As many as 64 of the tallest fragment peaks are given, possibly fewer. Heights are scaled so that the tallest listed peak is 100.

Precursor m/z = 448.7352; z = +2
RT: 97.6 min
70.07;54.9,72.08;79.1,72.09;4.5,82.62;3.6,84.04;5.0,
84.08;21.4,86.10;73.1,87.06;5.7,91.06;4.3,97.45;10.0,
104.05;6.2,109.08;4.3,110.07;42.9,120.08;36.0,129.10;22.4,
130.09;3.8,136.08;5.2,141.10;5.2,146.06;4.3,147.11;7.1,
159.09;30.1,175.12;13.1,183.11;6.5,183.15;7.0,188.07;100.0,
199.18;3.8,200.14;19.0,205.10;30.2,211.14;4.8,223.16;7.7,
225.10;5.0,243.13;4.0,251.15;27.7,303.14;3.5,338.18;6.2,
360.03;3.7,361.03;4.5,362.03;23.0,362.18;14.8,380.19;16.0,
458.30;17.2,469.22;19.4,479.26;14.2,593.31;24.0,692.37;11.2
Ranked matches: {"HLEVNVW": "95%"}
Formula: C42H61N11O11
Calculated mass: 895.4552 Da
Error: +0.7 ppm
Intensity explained: 47%
Backbone bonds with an ion: 5 of 6
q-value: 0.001
Termini: one end was not made by the enzyme
Residues whose order the peaks leave open: H1-L2
Assigned peaks:
immonium V: 72.08
immonium E-H2O: 84.04
immonium L/I: 86.10
immonium N: 87.06
immonium H: 110.07
immonium W: 159.09
y1: 205.10
a2: 223.16
int(LE): 243.13
b2: 251.15
b3-H2O: 362.18
b3: 380.19
b4: 479.26
b5: 593.31
b6: 692.37

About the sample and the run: For digestion, trypsin was used. Instrument: Q Exactive Plus.